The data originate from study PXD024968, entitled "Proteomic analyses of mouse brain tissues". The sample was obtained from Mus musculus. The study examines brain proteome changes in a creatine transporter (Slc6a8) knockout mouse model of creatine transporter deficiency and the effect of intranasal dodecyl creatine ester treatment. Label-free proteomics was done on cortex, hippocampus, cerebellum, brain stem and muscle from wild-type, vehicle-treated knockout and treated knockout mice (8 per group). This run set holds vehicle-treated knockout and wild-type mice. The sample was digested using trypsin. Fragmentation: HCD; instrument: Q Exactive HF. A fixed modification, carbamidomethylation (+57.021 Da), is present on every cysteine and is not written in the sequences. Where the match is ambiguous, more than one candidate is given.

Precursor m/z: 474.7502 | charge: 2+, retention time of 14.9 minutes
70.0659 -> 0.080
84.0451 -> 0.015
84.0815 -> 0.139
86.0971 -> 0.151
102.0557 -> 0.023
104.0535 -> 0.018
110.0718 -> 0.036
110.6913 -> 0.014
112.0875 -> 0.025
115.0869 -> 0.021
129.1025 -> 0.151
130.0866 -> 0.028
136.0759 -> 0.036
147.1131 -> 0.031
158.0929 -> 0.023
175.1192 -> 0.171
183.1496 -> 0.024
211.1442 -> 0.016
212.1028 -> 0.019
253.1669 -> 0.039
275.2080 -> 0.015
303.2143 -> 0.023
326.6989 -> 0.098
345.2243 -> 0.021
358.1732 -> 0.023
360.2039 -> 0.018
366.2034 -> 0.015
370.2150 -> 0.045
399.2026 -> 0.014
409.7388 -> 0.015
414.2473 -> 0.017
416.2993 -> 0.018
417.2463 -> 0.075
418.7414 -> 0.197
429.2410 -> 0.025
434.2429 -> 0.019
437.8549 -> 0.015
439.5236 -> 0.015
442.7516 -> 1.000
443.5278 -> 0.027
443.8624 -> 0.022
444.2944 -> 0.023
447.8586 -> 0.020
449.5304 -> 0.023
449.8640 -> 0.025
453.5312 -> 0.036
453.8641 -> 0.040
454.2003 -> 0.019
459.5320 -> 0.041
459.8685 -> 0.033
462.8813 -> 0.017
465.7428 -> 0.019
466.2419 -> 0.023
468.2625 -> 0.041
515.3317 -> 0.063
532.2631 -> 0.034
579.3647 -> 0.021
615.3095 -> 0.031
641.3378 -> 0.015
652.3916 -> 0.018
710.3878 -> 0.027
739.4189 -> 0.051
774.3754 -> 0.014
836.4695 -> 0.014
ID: LRM[Oxidation]DLER
Reliability: 40%
Other contenders: IRM[Oxidation]DLER, probability 40%; other, probability 20%
These differ only by I and L, which have the same mass.
Observed mass: 947.486 Da
Explained peaks, taking the likeliest candidate:
- 84.0451: imm(E-H2O)
- 86.0971: imm(L/I)
- 102.0557: imm(E)
- 104.0535: imm(M)
- 112.0875: imm(R-NH3)
- 158.0929: y(1)-NH3
- 175.1192: y(1)
- 253.1669: b(2)-NH3
- 417.2463: y(3)
- 442.7516: p-CH4SO++
- 465.7428: p-H2O++
- 466.2419: p-NH3++
- 532.2631: b(4)
- 615.3095: y(5)-CH4SO
- 710.3878: b(6)-CH4SO
- 774.3754: b(6)
Further peaks fit a co-eluting peptide: IPSHAVVAR (2+, m/z 475.28): b(2) 211.1442, y(3) 345.2243, y(4) 444.2944, y(5) 515.3317, y(6) 652.3916, y(7) 739.4189, y(8) 836.4695